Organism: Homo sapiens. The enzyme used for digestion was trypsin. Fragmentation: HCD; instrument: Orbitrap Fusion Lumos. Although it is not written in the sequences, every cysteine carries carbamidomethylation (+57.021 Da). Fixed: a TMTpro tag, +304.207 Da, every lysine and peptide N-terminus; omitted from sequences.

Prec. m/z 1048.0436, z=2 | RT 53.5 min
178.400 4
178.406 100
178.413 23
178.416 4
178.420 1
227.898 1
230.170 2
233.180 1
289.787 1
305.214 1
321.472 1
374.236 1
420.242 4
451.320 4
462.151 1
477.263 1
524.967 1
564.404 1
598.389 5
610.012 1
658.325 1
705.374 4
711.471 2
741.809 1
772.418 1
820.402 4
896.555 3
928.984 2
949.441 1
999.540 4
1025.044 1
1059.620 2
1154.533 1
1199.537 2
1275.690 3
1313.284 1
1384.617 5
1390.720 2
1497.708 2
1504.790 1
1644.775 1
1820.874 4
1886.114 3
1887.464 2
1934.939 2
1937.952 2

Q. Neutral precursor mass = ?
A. Taking the proton mass 1.00728 off the m/z and then multiplying by 2 gives 2094.073 Da.

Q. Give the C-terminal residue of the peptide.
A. Lysine (K)

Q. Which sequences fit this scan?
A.
#1 DGIDDESYGQIFK (99%)

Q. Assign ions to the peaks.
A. 451.320 [y1] | 598.389 [y2] | 711.471 [y3] | 896.555 [y5] | 1059.620 [y6] | 1275.690 [y8] | 1390.720 [y9] | 420.242 [b1] | 477.263 [b2] | 705.374 [b4] | 820.402 [b5] | 949.441 [b6] | 1199.537 [b8] | 1384.617 [b10] | 1497.708 [b11] | 1644.775 [b12] | 305.214 [whole tag]

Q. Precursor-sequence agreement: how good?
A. We calculate m/z 1048.0456, so the error is -1.9 ppm.

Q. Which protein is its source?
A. Histone deacetylase 2 (HDAC2, Q92769), residues 231 to 243.

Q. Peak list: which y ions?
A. y1, y2, y3, y5, y6, y8 and y9.

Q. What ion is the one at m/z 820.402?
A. You are looking at b5 at m/z 820.402, which corresponds to the first 5 residues (DGIDD), charge 1+.